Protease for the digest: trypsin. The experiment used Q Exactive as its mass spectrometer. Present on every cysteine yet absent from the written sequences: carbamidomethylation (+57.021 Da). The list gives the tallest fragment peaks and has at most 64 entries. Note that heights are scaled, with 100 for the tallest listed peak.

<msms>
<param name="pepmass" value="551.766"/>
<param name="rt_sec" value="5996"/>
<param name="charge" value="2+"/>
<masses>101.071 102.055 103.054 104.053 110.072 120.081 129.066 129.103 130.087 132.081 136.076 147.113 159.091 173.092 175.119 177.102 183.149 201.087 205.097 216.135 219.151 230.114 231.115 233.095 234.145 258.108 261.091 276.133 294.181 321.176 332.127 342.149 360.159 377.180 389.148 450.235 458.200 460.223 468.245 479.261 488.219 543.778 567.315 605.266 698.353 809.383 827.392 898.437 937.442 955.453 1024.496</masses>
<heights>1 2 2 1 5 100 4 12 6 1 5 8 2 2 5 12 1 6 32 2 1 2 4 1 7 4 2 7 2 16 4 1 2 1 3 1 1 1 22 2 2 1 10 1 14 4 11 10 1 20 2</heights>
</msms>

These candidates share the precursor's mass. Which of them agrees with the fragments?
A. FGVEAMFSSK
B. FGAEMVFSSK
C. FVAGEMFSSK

Best fit: B

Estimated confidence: high, 99%
Ions assigned: 120.081: imm F, 205.097: b(2), 468.245: y(4), 955.453: y(9), 321.176: y(3), 698.353: y(6), 129.103: y(1)-H2O, 177.102: a(2), 827.392: y(7), 567.315: y(5), 898.437: y(8), 147.113: y(1), 234.145: y(2), 276.133: b(3), 130.087: y(1)-NH3, 201.087: AE internal, 258.108: GAE internal, 231.115: MV internal, 332.127: AEM internal, 809.383: y(7)-H2O, 129.066: GA internal, 389.148: GAEM internal, 102.055: imm E, 360.159: EMV internal, 261.091: EM internal, 216.135: y(2)-H2O, 173.092: AE-CO internal, 937.442: y(9)-H2O, 342.149: EMV-H2O internal, 101.071: GA-CO internal, 104.053: imm M, 450.235: y(4)-H2O, 233.095: EM-CO internal